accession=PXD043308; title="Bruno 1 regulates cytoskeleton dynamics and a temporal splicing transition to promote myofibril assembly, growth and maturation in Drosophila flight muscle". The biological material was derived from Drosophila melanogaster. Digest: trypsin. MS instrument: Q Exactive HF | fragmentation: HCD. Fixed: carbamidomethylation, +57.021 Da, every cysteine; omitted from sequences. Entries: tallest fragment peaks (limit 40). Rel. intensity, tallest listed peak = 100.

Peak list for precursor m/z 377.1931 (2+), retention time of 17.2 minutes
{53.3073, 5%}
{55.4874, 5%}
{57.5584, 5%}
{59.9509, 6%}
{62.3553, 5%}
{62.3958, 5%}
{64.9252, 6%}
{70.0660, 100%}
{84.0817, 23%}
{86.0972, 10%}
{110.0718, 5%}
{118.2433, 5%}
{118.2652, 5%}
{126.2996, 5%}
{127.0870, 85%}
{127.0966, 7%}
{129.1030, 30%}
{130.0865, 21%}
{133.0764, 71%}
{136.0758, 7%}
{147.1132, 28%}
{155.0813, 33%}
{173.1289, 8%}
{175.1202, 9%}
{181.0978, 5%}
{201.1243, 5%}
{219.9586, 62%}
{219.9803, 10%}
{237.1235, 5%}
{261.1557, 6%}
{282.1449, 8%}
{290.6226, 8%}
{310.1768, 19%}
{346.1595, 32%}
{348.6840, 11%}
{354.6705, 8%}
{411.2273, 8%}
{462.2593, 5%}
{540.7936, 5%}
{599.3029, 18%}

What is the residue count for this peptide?
It contains 7 residues.

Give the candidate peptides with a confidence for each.
GPSTTYK (98%)

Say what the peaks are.
70.0660 → imm P
84.0817 → imm K-NH3
127.0870 → a2+
129.1030 → y1-H2O+
130.0865 → y1-NH3+
136.0758 → imm Y
147.1132 → y1+
155.0813 → b2+
310.1768 → y2+
348.6840 → y6++
411.2273 → y3+
599.3029 → y5+

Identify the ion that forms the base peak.
The annotation at m/z 70.0660 is imm P, which stands for the immonium ion of proline.

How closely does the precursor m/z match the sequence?
Expected m/z 377.1925; deviation +1.6 ppm.

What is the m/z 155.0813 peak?
mz=155.0813; ion=b2+; description=the first 2 residues (GP), charge 1+

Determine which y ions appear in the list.
y1, y2, y3, y5 and y6.